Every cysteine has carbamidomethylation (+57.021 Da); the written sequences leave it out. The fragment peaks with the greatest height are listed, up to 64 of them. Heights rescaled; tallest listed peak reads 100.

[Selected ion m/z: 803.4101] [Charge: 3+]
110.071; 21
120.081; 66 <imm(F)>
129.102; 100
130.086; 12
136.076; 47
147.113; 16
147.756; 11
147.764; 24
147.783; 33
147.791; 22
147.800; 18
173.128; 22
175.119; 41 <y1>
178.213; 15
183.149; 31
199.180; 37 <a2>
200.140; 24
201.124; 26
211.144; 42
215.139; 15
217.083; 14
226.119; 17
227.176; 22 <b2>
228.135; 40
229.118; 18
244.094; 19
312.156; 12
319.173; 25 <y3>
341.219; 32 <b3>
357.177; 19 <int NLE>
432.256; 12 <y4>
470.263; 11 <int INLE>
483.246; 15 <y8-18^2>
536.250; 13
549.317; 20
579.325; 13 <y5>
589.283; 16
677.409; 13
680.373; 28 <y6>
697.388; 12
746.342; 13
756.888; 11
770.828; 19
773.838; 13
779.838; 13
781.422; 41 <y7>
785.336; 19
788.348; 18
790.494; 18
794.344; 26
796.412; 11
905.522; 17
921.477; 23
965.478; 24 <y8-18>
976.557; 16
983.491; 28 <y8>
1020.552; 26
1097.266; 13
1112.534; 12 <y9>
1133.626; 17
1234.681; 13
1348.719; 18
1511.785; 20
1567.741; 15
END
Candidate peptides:
- ILNINLEIENEEW(ox)TTFLGSR with an M+1 precursor	0.85
PTMs: oxidation on W13
Chemical formula: C107H167N27O36
Monoisotopic mass: 2406.2067 Da
Bonds covered: 10 of 19
Neutral mass: 2407.208 Da (M+1 peak)

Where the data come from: The sample was sourced from Borreliella burgdorferi. Sample conditions: run type: fraction series; strain: B31-5A4; extract: total proteome, high pH reversed-phase fractionation; fraction: fraction 6.